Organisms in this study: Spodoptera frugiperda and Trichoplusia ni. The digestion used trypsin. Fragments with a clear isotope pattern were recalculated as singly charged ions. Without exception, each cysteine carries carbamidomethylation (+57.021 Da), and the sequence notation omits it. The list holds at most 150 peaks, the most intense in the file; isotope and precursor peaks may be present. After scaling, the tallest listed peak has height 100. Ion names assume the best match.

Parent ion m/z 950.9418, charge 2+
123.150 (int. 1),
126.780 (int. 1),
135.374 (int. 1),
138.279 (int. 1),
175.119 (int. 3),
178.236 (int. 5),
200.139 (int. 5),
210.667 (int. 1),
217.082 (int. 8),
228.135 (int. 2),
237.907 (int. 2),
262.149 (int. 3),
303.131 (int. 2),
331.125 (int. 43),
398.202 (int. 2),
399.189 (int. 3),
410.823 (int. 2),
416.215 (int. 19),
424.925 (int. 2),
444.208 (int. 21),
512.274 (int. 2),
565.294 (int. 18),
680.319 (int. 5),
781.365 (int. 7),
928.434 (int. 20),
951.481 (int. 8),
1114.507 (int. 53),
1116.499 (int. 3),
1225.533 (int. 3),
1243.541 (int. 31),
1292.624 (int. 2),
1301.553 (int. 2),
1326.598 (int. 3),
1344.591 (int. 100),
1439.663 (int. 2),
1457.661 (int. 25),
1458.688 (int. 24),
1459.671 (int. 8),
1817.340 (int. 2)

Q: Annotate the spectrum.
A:
m/z 175.119: y(1)
m/z 200.139: int(NI-CO)
m/z 217.082: b(2)
m/z 228.135: int(NI)
m/z 262.149: y(2)
m/z 303.131: a(3)
m/z 331.125: b(3)
m/z 416.215: a(4)
m/z 444.208: b(4)
m/z 565.294: y(5)
m/z 680.319: y(6)
m/z 781.365: y(7)
m/z 928.434: y(8)
m/z 1114.507: y(10)
m/z 1225.533: y(11)-H2O
m/z 1243.541: y(11)
m/z 1344.591: y(12)
m/z 1439.663: y(13)-H2O
m/z 1457.661: y(13)

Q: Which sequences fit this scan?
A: TDNIITEGEFTDTTTSR, probability 0.99